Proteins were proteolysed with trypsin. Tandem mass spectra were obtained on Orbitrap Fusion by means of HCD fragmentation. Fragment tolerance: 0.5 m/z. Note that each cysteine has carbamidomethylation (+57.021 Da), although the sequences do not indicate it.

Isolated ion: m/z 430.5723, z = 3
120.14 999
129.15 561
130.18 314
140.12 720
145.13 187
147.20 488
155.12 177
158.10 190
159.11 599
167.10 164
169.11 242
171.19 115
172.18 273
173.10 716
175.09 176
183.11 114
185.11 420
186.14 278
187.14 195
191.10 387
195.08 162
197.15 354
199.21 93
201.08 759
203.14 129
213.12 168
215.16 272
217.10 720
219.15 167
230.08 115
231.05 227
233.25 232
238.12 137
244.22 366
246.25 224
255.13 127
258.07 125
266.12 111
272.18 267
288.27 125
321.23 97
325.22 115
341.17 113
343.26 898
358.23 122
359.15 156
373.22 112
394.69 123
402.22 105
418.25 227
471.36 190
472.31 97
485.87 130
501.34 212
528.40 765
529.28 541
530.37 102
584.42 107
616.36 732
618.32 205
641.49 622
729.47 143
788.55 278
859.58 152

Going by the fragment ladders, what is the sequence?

Taking the precursor at m/z 430.5723 with its charge of 3+, we get a neutral mass of 1288.695 Da.

y ladder, read from the C-terminal end, beginning with water plus a proton (19.018):
y1 147.20: +128.18 = K/Q
y2 246.25: +99.05 = V
y3 343.26: +97.01 = P
y4 471.36: +128.10 = K/Q
y5 528.40: +57.04 = G
y6 641.49: +113.09 = L/I
y7 788.55: +147.06 = F
y8 859.58: +71.03 = A
Subtracting the last y ion from MH+: 430.12 = unidentified residues

These singly charged ions give only part of the sequence: [430.12 Da]AFLG(K/Q)PV(K/Q). Read L as L or I.

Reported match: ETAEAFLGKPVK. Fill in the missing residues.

ETAE weighs 430.170, for the gap of 430.12.
The whole peptide comes to 1288.703 Da, against 1288.695 measured.

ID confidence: 99%
Peaks accounted for:
m/z 120.14: imm. F
m/z 129.15: y1-H2O
m/z 147.20: y1
m/z 172.18: y3²⁺
m/z 203.14: a2
m/z 213.12: b2-H2O
m/z 231.05: b2
m/z 246.25: y2
m/z 321.23: y6²⁺
m/z 325.22: b6²⁺ or y3-H2O
m/z 343.26: y3
m/z 471.36: y4
m/z 528.40: y5
m/z 641.49: y6
m/z 788.55: y7
m/z 859.58: y8